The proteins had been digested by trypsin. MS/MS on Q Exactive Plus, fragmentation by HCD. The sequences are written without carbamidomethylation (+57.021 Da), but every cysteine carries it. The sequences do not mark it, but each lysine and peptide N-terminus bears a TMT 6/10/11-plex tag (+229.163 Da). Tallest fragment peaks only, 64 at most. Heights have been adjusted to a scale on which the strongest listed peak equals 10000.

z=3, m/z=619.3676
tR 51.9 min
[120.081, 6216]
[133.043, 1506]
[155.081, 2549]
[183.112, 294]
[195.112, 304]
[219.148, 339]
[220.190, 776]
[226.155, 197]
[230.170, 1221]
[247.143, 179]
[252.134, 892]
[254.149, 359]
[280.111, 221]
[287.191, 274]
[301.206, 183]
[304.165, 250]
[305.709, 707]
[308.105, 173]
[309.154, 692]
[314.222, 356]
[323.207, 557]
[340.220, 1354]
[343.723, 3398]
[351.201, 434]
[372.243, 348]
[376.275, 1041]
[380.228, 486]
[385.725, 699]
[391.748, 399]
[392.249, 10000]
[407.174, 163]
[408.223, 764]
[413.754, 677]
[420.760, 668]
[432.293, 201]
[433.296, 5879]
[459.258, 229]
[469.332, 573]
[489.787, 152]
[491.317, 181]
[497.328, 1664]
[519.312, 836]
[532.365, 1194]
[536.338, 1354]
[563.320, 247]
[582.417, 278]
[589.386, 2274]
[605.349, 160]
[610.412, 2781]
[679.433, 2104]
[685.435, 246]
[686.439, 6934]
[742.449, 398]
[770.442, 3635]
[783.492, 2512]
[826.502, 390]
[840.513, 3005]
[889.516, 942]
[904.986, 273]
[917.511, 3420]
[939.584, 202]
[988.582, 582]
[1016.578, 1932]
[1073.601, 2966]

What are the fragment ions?
  376.275 y1 +K
  433.296 y2 +G
  532.365 y3 +V
  589.386 y4 +G
  686.439 y5 +P
  343.723 y5^2
  783.492 y6 +P
  392.249 y6^2
  840.513 y7 +G
  420.760 y7^2
  939.584 y8 +V
  287.191 b1 +G
  497.328 b3 +PI
  610.412 b4 +L
  770.442 b5 +C
  917.511 b6 +F
  1016.578 b7 +V
  1073.601 b8 +G
  469.332 a3
  582.417 a4
  742.449 a5
  889.516 a6
  988.582 a7
  155.081 internal-GP
  195.112 internal-PP
  219.148 internal-FV-CO
  247.143 internal-FV
  252.134 internal-GPP
  254.149 internal-VGP
  280.111 internal-CF-CO
  304.165 internal-FVG
  308.105 internal-CF
  309.154 internal-GPPG
  351.201 internal-VGPP
  407.174 internal-CFV
  408.223 internal-PPGVG
  120.081 F immonium
  133.043 C(cam) immonium
  230.170 intact tag

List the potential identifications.
GPILCFVGPPGVGK
Confidence in the match: 99%

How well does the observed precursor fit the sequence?
Theoretical m/z = 619.3671, thus error = +0.8 ppm.

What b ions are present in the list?
b1, b3, b4, b5, b6, b7 and b8.